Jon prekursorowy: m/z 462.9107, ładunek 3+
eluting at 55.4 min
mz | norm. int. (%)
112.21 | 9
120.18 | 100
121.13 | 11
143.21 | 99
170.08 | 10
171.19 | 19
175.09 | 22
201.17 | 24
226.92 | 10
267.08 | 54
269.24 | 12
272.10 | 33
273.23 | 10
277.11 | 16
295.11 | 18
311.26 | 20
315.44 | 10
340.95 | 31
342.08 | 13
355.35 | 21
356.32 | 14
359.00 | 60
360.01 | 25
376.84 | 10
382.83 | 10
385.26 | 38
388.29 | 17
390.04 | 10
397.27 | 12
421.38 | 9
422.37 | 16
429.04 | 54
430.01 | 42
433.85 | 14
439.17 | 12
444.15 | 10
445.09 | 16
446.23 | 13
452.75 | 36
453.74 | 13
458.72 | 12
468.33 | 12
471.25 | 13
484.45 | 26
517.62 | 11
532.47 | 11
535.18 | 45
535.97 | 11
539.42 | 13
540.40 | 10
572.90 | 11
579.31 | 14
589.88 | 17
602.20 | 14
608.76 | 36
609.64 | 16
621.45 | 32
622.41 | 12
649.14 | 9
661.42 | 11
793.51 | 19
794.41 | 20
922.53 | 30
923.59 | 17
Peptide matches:
- AVFFEGDHVLPR (near certain)
PTMs: none; Elemental formula: C65H95N17O17; Mass error: +0.8 ppm; Matched intensity: 40%; Bond coverage: 9 of 11; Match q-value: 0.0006
What each peak is: 175.09: y1 +R, 272.10: y2 +P, 385.26: y3 +L, 484.45: y4 +V, 621.45: y5 +H, 311.26: y5^2+, 793.51: y7 +GD, 397.27: y7^2+, 922.53: y8 +E, 535.18: y9^2+ +F, 608.76: y10^2+ +F, 171.19: b2 +AV, 143.21: a2, 120.18: imm. F, 622.41: y5 isotope, 923.59: y8 isotope

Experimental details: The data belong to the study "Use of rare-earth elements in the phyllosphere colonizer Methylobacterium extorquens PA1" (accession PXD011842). The sample derives from Methylorubrum extorquens PA1. Experimental condition: strain: PA1; material: bacterial cells. Digestion: trypsin. Acquisition: HCD on Orbitrap Fusion. Fragment masses are of low resolution, good to about 0.5 m/z.